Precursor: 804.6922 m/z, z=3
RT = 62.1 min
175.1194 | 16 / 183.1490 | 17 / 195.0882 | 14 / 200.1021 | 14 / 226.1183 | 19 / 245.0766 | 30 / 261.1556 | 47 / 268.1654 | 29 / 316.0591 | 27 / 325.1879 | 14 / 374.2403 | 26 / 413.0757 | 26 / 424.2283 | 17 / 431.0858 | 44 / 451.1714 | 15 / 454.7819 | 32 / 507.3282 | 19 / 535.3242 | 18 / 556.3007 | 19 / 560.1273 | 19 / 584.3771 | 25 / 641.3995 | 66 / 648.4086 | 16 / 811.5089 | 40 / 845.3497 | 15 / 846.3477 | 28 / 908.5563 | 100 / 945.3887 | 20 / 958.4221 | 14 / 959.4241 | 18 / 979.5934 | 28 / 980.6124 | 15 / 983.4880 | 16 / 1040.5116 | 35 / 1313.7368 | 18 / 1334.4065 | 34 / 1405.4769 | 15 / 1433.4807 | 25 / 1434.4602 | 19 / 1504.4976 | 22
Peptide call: C[+39.9949]GDDEDC[+57.0215]FTGHGVAPGIGPIINK
Confidence: leaning, 70%
Close rivals: none
Assigned peaks: 908.5563 [y9], 641.3995 [y6], 261.1556 [y2], 431.0858 [b4], 811.5089 [y8], 1334.4065 [b12], 454.7819 [y9^2], 245.0766 [internal DE], 268.1654 [internal VAP], 979.5934 [y10], 316.0591 [b3], 413.0757 [b4-18], 374.2403 [y3], 1433.4807 [b13], 584.3771 [y5], 1504.4976 [b14], 226.1183 [internal APG], 560.1273 [b5], 535.3242 [internal PGIGPI], 1405.4769 [a13], 325.1879 [internal GVAP], 195.0882 [internal GH]

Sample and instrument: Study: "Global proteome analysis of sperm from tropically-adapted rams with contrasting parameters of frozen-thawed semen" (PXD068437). Sampled organism(s): Ovis aries. Sample details: strain: hair sheep. Enzymatic digestion was performed using trypsin. Source instrument: Q Exactive Plus.